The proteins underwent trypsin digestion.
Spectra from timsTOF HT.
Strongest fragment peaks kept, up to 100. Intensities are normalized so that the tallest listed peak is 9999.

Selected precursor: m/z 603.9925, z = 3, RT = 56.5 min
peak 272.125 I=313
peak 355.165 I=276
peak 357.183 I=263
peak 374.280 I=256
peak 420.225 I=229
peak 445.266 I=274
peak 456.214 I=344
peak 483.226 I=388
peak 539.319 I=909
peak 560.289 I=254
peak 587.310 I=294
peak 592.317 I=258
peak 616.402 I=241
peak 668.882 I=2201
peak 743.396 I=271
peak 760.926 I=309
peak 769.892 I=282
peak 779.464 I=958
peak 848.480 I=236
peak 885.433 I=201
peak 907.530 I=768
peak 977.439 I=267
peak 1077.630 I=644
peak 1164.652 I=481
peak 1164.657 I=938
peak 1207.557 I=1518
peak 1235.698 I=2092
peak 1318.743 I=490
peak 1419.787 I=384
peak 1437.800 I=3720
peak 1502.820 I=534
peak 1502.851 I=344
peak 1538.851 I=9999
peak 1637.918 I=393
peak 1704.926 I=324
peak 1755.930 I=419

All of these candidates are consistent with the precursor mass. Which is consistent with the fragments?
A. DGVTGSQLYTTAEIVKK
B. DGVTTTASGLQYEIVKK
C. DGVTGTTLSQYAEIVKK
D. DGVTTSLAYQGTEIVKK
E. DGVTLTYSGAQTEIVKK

Option B.

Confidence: near certain
Interpreted peaks:
* 272.125 = b3
* 355.165 = b4-H2O
* 374.280 = y3
* 445.266 = y7-H2O++
* 456.214 = b5-H2O
* 539.319 = y9++
* 616.402 = y5
* 668.882 = y12++
* 760.926 = y14-H2O++
* 779.464 = y6
* 885.433 = b10-H2O
* 907.530 = y7
* 1077.630 = y9
* 1164.657 = y10
* 1235.698 = y11
* 1318.743 = y12-H2O
* 1419.787 = y13-H2O
* 1437.800 = y13
* 1538.851 = y14
* 1637.918 = y15